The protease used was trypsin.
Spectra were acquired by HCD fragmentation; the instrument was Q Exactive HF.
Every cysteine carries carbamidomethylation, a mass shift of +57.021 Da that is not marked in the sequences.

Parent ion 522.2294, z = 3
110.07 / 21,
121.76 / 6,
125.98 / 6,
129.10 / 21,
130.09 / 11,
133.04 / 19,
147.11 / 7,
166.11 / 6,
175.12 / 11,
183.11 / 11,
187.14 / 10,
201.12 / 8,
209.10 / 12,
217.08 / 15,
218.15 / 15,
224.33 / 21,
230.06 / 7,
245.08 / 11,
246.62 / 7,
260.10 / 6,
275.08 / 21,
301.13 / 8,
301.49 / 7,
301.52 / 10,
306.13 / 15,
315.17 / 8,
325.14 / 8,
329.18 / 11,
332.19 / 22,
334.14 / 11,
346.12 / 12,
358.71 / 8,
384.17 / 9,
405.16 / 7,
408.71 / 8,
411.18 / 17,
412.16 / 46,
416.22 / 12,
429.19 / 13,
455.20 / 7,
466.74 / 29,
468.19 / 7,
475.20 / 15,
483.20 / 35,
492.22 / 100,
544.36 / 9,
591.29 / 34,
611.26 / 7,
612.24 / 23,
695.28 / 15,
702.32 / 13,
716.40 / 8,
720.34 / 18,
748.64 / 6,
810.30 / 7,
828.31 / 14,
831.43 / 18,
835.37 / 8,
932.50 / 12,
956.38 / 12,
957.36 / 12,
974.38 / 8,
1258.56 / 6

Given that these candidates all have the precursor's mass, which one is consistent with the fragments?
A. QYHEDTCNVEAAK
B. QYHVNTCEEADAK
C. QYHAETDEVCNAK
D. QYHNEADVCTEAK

The peptide is QYHAETDEVCNAK (C).

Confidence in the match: secure
Matched peaks: 147.11 is y1 | 218.15 is y2 | 332.19 is y3 | 492.22 is y4 | 246.62 is y4++ | 591.29 is y5 | 720.34 is y6 | 835.37 is y7 | 429.19 is b3 | 974.38 is b8 | 129.10 is y1-H2O | 130.09 is y1-NH3 | 201.12 is y2-NH3 | 315.17 is y3-NH3 | 475.20 is y4-NH3 | 702.32 is y6-H2O | 411.18 is b3-H2O | 412.16 is b3-NH3 | 483.20 is b4-NH3 | 611.26 is b5-H2O | 612.24 is b5-NH3 | 306.13 is b5-H2O++ | 828.31 is b7-NH3 | 956.38 is b8-H2O | 957.36 is b8-NH3 | 209.10 is int(HA) | 217.08 is int(TD) | 245.08 is int(DE) | 260.10 is int(VC) | 275.08 is int(CN) | 301.13 is int(YH) | 346.12 is int(CNA) | 110.07 is H immonium | 133.04 is C(cam) immonium